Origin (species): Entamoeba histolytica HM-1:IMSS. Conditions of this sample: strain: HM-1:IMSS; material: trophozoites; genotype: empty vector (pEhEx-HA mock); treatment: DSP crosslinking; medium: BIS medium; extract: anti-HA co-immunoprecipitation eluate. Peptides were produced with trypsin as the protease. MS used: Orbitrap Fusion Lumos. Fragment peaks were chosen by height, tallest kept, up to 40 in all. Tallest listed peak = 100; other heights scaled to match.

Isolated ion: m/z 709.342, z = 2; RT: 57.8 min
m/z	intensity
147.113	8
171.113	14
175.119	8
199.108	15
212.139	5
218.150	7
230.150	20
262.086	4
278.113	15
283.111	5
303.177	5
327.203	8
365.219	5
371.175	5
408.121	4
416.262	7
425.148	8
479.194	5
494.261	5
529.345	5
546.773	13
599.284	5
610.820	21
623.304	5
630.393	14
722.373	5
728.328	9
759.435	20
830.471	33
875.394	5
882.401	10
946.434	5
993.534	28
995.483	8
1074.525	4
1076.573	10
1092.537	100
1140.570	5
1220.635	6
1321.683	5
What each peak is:
* 175.119 = y1
* 278.113 = b2
* 303.177 = y2
* 408.121 = b3-NH3
* 416.262 = y3
* 425.148 = b3
* 529.345 = y4
* 630.393 = y5
* 759.435 = y6
* 830.471 = y7
* 993.534 = y8
* 1076.573 = y9-CH4SO
* 1140.570 = y9
Sequence: YNM(ox)YAETLLQR, very high
Mods: oxidation on M3; Monoisotopic mass: 1416.6708 Da; Explained intensity: 35%; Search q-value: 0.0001; Neutral mass: 1416.669 Da; Order not fixed by the main ion series: Y1-N2